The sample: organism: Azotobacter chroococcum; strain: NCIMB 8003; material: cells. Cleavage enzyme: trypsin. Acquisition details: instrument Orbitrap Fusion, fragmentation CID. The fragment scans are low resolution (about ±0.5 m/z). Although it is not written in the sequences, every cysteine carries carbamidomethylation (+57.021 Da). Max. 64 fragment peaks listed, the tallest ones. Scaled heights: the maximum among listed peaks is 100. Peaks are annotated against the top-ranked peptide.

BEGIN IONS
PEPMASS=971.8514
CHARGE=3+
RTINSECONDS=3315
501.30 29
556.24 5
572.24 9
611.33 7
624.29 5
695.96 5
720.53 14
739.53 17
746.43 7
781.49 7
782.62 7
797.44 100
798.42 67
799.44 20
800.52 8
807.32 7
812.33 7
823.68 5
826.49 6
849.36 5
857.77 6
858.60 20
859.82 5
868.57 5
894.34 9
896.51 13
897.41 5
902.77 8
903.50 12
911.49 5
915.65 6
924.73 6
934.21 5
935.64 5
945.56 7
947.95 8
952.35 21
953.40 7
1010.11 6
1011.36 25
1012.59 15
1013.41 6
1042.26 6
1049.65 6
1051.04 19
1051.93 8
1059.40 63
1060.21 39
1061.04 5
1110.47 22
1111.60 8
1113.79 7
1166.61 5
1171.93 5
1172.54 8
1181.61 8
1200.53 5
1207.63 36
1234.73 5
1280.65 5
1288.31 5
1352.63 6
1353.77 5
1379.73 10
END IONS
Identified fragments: 797.44 (y7), 1059.40 (b22^2), 501.30 (y4), 1110.47 (y10), 952.35 (b20^2), 739.53 (b7 or y15-NH3^2), 896.51 (y8), 572.24 (y5), 902.77 (b19^2), 1181.61 (y11), 1111.60 (y10 isotope), 781.49 (b16^2), 1352.63 (y13), 1353.77 (y13 isotope), 935.64 (b9), 897.41 (y8 isotope), 1234.73 (b12)
Proposed sequence: KPAVEDVPVLEGQGAAGNAVDVPQAPEQK [good, 90%]
Calculated monoisotopic mass: 2912.4880 Da
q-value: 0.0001
Neutral mass: 2912.532 Da